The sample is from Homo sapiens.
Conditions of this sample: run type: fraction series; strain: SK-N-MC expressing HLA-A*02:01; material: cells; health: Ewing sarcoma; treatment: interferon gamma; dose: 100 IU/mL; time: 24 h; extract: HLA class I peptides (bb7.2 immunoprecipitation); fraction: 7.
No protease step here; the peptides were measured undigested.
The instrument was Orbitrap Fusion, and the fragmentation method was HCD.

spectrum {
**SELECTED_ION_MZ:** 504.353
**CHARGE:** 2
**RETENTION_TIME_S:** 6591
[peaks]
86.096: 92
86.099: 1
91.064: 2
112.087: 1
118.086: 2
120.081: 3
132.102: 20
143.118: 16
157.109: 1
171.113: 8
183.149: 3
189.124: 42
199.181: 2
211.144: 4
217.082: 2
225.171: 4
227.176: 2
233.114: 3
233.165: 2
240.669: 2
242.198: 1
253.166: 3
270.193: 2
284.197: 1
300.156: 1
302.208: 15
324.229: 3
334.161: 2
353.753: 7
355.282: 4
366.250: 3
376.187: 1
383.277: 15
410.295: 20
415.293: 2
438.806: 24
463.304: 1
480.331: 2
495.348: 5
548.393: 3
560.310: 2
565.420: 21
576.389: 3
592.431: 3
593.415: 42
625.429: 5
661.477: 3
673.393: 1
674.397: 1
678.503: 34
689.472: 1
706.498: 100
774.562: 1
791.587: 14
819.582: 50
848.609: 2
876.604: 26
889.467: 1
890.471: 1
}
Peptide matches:
1) RLLPLLLGL [0.99]
Molecular formula: C49H90N12O10
Calculated monoisotopic mass: 1006.6903 Da
Matched intensity: 91%
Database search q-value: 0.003
Protein match: AP-5 complex subunit beta-1 (AP5B1, Q2VPB7)
Observed mass: 1006.691 Da
Order taken from the database: R1-L2
Annotated peaks: 706.50 -> b6; 86.10 -> immonium L/I; 819.58 -> b7; 593.42 -> b5; 189.12 -> y2; 678.50 -> a6; 876.60 -> b8; 438.81 -> b8++; 565.42 -> a5; 132.10 -> y1; 410.30 -> b7++; 383.28 -> b3; 302.21 -> y3; 791.59 -> a7; 171.11 -> y2-H2O; 353.75 -> b6++; 625.43 -> y6; 495.35 -> parent-H2O++; 211.14 -> int. LP; 355.28 -> a3; 253.17 -> b2-NH3; 366.25 -> b3-NH3; 183.15 -> int. LP-CO; 576.39 -> b5-NH3; 324.23 -> int. LLP; 270.19 -> b2; 199.18 -> int. LL-CO; 848.61 -> a8; 415.29 -> y4; 227.18 -> int. LL; 240.67 -> b4++; 480.33 -> b4; 689.47 -> b6-NH3; 284.20 -> y3-H2O; 112.09 -> immonium R-NH3; 463.30 -> b4-NH3; 242.20 -> a2